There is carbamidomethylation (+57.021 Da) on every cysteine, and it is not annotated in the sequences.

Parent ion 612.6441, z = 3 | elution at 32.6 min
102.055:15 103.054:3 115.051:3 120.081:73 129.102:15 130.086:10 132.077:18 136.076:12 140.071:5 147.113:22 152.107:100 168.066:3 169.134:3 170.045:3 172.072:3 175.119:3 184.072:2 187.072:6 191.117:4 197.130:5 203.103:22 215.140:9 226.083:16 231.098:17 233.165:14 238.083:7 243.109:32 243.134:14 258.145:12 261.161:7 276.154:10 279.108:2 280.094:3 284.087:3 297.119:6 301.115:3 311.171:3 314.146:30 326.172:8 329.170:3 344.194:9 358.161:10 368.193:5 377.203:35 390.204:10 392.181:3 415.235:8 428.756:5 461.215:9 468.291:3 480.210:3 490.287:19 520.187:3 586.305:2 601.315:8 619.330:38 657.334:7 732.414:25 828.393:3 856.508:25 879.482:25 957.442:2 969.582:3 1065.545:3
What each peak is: 120.081 is F immonium; 619.330 is y5; 377.203 is y3; 243.109 is b2; 314.146 is b3; 879.482 is y7; 732.414 is y6; 147.113 is y1; 203.103 is internal-TE-CO; 490.287 is y4; 231.098 is internal-TE; 226.083 is b2-NH3; 102.055 is E immonium; 129.102 is y1-H2O; 233.165 is internal-FI-CO; 243.134 is internal-IE; 258.145 is y2-H2O; 276.154 is y2; 390.204 is internal-EFI; 130.086 is y1-NH3; 215.140 is internal-IT; 461.215 is b4; 344.194 is internal-FK[Crotonyl]; 415.235 is internal-AFK[Crotonyl]; 601.315 is y5-H2O; 261.161 is internal-FI; 657.334 is b5; 297.119 is b3-NH3; 187.072 is internal-GE; 368.193 is internal-K[Crotonyl]NG; 197.130 is internal-IT-H2O; 828.393 is b7; 172.072 is internal-NG; 1065.545 is y9; 301.115 is internal-NGE; 329.170 is b5²⁺; 311.171 is internal-K[Crotonyl]N; 957.442 is b8
Sequence: NQAFK[Crotonyl]NGEFIEITEK, probability 99%
Share of listed intensity explained: 70% | Bonds covered: 13 of 14 | Source protein: Alkyl hydroperoxide reductase C (ahpC, P0AE10) | Protein's organism: Escherichia coli | Stretches of unproven order: N1-Q2

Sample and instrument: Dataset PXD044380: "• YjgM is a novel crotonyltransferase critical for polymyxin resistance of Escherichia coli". The analysed material came from Escherichia coli. Experimental condition: material: whole-cell protein; genotype: wild type; extract: crotonyl-lysine peptide enrichment. For digestion, trypsin was used. Spectra were recorded on Q Exactive using HCD fragmentation.